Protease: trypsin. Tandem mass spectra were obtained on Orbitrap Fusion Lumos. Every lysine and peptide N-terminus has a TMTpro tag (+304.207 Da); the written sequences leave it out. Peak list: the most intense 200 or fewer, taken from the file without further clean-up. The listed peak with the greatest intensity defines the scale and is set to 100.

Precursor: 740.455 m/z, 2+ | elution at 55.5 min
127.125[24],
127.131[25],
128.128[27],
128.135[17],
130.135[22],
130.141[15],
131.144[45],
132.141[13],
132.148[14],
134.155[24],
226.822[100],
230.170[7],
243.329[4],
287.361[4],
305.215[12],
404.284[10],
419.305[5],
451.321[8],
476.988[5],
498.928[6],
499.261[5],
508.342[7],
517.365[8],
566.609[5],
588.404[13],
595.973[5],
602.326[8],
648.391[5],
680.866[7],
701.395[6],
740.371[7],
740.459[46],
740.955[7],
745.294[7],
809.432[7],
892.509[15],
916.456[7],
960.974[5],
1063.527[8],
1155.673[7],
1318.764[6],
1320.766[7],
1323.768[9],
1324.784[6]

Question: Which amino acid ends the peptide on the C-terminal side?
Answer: Lysine, i.e. K.

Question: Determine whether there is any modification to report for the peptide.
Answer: Nope.

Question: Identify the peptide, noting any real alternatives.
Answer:
* VLAPDTAGK: 99%

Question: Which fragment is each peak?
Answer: precursor^2 740.459, tag reporter 131.144, tag reporter 128.128, tag reporter 127.131, tag reporter 134.155, tag reporter 127.125, tag reporter 130.135, tag reporter 128.135, tag reporter 130.141, y6 892.509, tag reporter 132.148, tag reporter 132.141, b3 588.404, whole tag 305.215, b1 404.284, y1 451.321, b2 517.365, y2 508.342, precursor^2 isotope 740.955